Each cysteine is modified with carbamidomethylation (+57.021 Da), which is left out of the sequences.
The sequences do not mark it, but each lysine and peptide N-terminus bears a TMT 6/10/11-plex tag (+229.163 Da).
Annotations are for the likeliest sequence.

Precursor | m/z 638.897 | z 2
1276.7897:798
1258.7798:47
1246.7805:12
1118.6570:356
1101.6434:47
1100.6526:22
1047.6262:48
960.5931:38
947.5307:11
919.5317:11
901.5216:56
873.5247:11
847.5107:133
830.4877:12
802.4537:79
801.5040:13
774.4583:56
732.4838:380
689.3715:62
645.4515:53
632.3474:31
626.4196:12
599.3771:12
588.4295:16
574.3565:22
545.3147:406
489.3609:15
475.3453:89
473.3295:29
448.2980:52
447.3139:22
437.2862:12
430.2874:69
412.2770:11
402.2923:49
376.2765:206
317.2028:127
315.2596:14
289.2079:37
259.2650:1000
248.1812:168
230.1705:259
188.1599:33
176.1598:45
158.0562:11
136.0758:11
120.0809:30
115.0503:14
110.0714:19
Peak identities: p+ (1276.7897), b3+ (545.3147), y5+ (732.4838), cleaved tag (230.1705), y1+ (376.2765), y6+ (847.5107), b1+ (317.2028), y2+ (475.3453), b6+ (802.4537), b2+ (430.2874), b5+ (689.3715), a6+ (774.4583), b7+ (901.5216), y4+ (645.4515), a2+ (402.2923), y7+ (960.5931), a1+ (289.2079), b4+ (632.3474), y3+ (588.4295), y6-NH3+ (830.4877), b2-H2O+ (412.2770), a7+ (873.5247)
Sequence: SLN[+0.9840]SGIVK - almost certain, 99%
Modifications: deamidation on N3 | Calculated mass: 1275.7804 Da | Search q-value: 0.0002 | Source protein: Pyruvate kinase (pyk, P80885) | Neutral mass: 1275.779 Da | Residues whose order the peaks leave open: none

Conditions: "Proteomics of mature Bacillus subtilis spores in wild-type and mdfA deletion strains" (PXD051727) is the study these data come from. The sample comes from Bacillus subtilis PY79. The sample: strain: PY79; material: mature spores; extract: high pH reversed-phase peptide fraction; fraction: 5. Enzyme: trypsin. Run on Orbitrap Fusion.